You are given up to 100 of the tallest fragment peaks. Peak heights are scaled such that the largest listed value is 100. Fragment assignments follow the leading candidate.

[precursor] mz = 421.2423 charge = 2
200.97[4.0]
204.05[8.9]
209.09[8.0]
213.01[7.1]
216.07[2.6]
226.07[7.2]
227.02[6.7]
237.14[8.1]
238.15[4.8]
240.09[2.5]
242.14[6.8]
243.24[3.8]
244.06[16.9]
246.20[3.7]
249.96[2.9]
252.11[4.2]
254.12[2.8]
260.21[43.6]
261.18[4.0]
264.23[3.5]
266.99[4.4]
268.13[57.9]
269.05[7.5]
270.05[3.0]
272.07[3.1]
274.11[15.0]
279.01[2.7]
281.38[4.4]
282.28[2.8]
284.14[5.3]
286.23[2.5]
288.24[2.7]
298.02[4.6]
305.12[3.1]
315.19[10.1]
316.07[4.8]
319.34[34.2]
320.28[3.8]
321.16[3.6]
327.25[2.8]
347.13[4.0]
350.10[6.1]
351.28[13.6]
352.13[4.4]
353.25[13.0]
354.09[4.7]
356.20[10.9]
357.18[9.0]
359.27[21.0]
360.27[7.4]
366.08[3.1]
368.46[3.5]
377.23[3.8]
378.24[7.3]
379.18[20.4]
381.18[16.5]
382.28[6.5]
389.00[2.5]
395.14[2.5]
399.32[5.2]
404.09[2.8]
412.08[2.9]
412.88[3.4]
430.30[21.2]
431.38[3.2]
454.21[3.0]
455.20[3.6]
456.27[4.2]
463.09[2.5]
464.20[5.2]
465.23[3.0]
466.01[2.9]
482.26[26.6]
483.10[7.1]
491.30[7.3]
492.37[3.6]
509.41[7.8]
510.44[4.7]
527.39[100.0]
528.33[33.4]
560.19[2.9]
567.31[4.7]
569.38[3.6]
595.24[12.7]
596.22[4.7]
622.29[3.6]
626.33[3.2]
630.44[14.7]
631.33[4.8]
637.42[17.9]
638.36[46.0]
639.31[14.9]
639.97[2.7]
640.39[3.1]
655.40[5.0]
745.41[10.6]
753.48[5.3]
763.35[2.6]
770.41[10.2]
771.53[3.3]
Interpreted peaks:
260.21 y2
359.27 y3
430.30 y4
527.39 y5
655.40 y6
770.41 y7
315.19 b3
637.42 y6-H2O
638.36 y6-NH3
395.14 b4-NH3
360.27 y3 M+1
431.38 y4 M+1
528.33 y5 M+1
639.31 y6-NH3 M+1
771.53 y7 M+1
Peptide matches:
1. ADQPAVLK | secure, 99%
Mods: none
Formula: C37H64N10O12
Intensity explained: 37%
Cleavages seen: 6 of 7
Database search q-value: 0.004
Termini: one end was not made by the enzyme
Order not fixed by the main ion series: L7-K8

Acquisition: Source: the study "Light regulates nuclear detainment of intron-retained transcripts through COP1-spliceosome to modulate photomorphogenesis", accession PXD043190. The sample was obtained from Arabidopsis thaliana. Digestion was done with trypsin. Measured on Orbitrap Fusion (HCD). Expect fragment mass errors of up to 0.5 m/z.